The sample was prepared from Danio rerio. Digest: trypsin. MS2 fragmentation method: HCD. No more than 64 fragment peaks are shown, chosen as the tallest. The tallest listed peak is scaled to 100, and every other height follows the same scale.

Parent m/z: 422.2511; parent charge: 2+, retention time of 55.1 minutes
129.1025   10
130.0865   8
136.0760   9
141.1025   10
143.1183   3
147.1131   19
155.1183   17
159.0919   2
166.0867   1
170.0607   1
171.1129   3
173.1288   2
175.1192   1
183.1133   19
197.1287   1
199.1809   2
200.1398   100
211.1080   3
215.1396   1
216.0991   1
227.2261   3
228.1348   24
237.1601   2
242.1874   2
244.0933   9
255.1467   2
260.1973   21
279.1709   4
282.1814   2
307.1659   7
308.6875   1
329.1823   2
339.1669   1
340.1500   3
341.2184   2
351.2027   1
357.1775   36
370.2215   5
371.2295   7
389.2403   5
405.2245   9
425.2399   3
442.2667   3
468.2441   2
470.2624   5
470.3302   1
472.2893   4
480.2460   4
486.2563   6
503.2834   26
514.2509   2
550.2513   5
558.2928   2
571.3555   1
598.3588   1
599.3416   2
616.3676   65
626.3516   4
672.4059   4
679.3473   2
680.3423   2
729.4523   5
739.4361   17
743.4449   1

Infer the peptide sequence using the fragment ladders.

The uncharged mass of the precursor at m/z 422.2511 (2+) is 842.488 Da.

Here is the y series, read from the C-terminus and starting from water plus a proton (19.018):
y1 147.1131: +128.0953 = K
y2 260.1973: +113.0842 = L/I
y3 389.2403: +129.0430 = E
y4 503.2834: +114.0431 = N
y5 616.3676: +113.0842 = L/I
y6 729.4523: +113.0847 = L/I
From the last y ion to the whole peptide (MH+): 114.04 = N

Starting from a proton (1.007), the b series reads from the N-terminus:
b2 228.1348: +227.1275 = a gap, perhaps A + R, or L/I + N, or Q + V
b3 341.2184: +113.0836 = L/I

Match: NILNEIK, calculated mass 842.486 Da. The masses do not tell L from I, so that choice is not read from the ladders.

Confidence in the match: 0.99
Ion assignments: 200.1398 = a2, 616.3676 = y5, 357.1775 = int(LNE), 503.2834 = y4, 228.1348 = b2, 260.1973 = y2, 147.1131 = y1, 129.1025 = y1-H2O, 244.0933 = int(NE), 130.0865 = y1-NH3, 371.2295 = y3-H2O, 486.2563 = y4-NH3, 389.2403 = y3, 470.2624 = int(ILNE), 729.4523 = y6, 211.1080 = b2-NH3, 599.3416 = y5-NH3, 341.2184 = b3, 242.1874 = y2-H2O, 598.3588 = y5-H2O, 216.0991 = int(NE-CO), 308.6875 = y5++, 339.1669 = int(LNE-H2O)